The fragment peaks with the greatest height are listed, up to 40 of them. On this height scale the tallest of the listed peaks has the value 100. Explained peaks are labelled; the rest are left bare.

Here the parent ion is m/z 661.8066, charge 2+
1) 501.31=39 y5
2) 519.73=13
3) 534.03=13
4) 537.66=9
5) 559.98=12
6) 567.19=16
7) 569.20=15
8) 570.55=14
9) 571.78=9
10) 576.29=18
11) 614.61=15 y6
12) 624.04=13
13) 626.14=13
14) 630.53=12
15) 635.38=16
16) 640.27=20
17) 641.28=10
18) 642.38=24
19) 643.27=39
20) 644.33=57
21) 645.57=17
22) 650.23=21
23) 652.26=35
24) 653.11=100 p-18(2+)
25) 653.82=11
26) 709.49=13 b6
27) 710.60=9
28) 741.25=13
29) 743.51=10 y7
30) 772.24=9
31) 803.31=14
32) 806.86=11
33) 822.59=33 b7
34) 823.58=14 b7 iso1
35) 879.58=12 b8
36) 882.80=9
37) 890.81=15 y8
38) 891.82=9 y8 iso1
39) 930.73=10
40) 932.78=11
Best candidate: GDLM[Oxidation]FEIGPDGR
ID confidence: 0.99
PTMs: oxidation on M4
Calculated monoisotopic mass: 1321.5973 Da
Precursor mass error: +1.1 ppm
Intensity explained: 34%
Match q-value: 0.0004

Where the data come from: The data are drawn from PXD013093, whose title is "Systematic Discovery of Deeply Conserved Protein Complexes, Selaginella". Organism(s): Selaginella moellendorffii. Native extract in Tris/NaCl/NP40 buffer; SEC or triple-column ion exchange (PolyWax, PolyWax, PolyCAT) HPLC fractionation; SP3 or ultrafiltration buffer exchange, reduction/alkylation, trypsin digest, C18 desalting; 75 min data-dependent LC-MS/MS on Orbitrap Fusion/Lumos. The sample: run type: fraction series; material: green tissue; extract: native protein extract, size exclusion chromatography; fraction: SEC fraction 33. Cleaved with trypsin. Data were collected on Orbitrap Fusion Lumos. MS2 resolution: low (0.5 m/z tolerance).